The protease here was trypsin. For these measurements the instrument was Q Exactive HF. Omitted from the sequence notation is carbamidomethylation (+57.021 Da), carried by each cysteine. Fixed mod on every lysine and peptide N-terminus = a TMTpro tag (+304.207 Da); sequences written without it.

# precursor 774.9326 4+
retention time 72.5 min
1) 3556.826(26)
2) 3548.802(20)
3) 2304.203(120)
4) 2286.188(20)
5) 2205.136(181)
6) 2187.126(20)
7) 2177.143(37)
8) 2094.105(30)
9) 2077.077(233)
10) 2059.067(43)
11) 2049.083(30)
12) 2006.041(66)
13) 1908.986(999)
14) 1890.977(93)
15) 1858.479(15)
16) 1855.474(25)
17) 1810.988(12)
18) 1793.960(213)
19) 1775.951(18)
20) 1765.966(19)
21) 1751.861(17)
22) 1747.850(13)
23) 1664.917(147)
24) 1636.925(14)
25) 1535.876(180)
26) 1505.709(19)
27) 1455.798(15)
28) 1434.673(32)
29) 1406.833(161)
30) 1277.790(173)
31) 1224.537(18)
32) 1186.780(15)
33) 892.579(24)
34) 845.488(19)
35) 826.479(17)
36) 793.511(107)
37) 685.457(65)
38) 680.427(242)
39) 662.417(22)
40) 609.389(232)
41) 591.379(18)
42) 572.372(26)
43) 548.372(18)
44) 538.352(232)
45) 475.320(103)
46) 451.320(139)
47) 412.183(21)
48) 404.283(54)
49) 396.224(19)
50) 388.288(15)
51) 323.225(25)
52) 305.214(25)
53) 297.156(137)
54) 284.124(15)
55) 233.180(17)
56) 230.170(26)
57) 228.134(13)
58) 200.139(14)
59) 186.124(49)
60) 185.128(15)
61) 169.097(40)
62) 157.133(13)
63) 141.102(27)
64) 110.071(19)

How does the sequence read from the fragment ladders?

Precursor: m/z 774.9326; charge: 4+; neutral mass: 3095.701 Da.

y series, reading in from the C-terminus, initial value water plus a proton (19.018):
y1 451.320: +432.302 = K(+304.21)
y2 538.352: +87.032 = S
y3 609.389: +71.037 = A
y4 680.427: +71.038 = A
y5 793.511: +113.084 = L/I
y6 892.579: +99.068 = V
Intact peptide (MH+) less the final y ion: 2204.13 = an unread stretch

b series, reading in from the N-terminus, initial value a proton (1.007):
b1 404.283: +403.276 = V with the terminal +304.21
b2 475.320: +71.037 = A
b3 572.372: +97.052 = P
b4 685.457: +113.085 = L/I
b5 845.488: +160.031 = C(+57.02)
b6 1277.790: +432.302 = K(+304.21)
b7 1406.833: +129.043 = E
b8 1535.876: +129.043 = E
b9 1664.917: +129.041 = E
b10 1793.960: +129.043 = E
b11 1908.986: +115.026 = D
b12 2006.041: +97.055 = P
b13 2077.077: +71.036 = A
b14 2205.136: +128.059 = Q
b15 2304.203: +99.067 = V

Match: VAPLCKEEEEDPAQVLAASK, calculated mass 3095.699 Da. The masses do not tell L from I, so that choice is not read from the ladders.

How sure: 99%
Ions assigned: 451.320 y1 | 538.352 y2 | 609.389 y3 | 680.427 y4 | 793.511 y5 | 892.579 y6 | 404.283 b1 | 475.320 b2 | 572.372 b3 | 685.457 b4 | 845.488 b5 | 1277.790 b6 | 1406.833 b7 | 1535.876 b8 | 1664.917 b9 | 1793.960 b10 | 1908.986 b11 | 2006.041 b12 | 2077.077 b13 | 2205.136 b14 | 2304.203 b15 | 591.379 y3-H2O | 662.417 y4-H2O | 1775.951 b10-H2O | 1890.977 b11-H2O | 2059.067 b13-H2O | 2187.126 b14-H2O | 2286.188 b15-H2O | 1636.925 a9 | 1765.966 a10 | 2049.083 a13 | 2177.143 a14 | 141.102 int(AP-CO) | 157.133 int(LA-CO) | 169.097 int(AP) | 185.128 int(LA) | 200.139 int(QV-CO) | 228.134 int(QV) | 284.124 int(DPA) | 297.156 int(PAQ) | 396.224 int(PAQV) | 412.183 int(DPAQ) | 305.214 intact tag